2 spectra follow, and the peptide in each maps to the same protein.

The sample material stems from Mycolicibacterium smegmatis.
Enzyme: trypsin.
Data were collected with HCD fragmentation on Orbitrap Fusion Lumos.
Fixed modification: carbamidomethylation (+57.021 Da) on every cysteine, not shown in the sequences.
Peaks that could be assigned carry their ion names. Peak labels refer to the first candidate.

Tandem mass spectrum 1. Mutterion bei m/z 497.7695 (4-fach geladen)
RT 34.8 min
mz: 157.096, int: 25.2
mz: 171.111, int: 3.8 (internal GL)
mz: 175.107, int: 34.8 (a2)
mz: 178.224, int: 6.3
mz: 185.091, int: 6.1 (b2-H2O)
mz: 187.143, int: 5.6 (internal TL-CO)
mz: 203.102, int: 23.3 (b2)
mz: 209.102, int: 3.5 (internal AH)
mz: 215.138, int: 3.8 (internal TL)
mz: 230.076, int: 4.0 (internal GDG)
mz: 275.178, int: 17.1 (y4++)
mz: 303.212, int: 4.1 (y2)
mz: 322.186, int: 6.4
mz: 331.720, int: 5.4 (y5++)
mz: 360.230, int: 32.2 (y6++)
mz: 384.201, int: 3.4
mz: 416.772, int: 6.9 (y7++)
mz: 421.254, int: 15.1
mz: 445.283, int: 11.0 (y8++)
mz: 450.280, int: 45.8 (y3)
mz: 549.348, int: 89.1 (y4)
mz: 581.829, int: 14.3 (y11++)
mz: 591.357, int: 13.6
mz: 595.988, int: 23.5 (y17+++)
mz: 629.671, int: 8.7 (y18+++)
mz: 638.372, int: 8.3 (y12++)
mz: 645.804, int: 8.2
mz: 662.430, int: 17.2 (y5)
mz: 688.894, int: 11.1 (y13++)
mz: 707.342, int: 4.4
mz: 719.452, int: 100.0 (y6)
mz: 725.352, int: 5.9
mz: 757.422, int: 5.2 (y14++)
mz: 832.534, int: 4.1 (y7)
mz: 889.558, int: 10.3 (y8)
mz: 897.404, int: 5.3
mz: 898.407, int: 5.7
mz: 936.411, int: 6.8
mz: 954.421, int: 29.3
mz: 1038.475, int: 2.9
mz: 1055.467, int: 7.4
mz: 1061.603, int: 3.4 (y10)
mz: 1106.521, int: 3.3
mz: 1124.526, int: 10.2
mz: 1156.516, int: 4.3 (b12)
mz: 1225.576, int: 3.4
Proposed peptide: TTSNAHTLTGDGLGIVFRK
How sure: 0.99
Other candidates: none close

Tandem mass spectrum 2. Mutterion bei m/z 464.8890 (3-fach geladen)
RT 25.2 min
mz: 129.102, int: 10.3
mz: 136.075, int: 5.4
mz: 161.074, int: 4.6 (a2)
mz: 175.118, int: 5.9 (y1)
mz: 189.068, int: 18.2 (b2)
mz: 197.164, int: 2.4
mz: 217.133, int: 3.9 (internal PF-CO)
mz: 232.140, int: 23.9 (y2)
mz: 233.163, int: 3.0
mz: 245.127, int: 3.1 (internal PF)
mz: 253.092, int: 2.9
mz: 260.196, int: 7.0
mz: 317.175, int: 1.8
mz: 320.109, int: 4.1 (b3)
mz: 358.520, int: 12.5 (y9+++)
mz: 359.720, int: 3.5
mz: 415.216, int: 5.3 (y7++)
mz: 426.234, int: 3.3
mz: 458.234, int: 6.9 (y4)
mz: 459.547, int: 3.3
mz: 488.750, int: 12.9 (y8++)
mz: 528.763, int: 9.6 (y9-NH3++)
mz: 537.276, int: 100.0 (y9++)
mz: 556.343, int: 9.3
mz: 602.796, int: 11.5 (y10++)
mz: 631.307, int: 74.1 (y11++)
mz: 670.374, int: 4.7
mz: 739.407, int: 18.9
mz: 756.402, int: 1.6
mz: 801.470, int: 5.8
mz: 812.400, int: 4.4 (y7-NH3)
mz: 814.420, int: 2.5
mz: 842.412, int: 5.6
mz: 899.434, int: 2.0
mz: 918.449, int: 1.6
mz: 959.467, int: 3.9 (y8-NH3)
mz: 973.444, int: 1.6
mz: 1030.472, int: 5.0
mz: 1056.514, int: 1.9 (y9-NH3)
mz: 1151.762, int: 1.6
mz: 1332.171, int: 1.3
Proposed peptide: MGMPFNRTPEGR
How sure: 0.99
Other candidates: none close

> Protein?
Succinate dehydrogenase flavoprotein subunit (sdhA, I7FYK4).

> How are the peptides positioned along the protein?
MGMPFNRTPEGR (100-111), TTSNAHTLTGDGLGIVFRK (212-230).

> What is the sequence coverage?
Of 584 residues, they cover 31 (5%).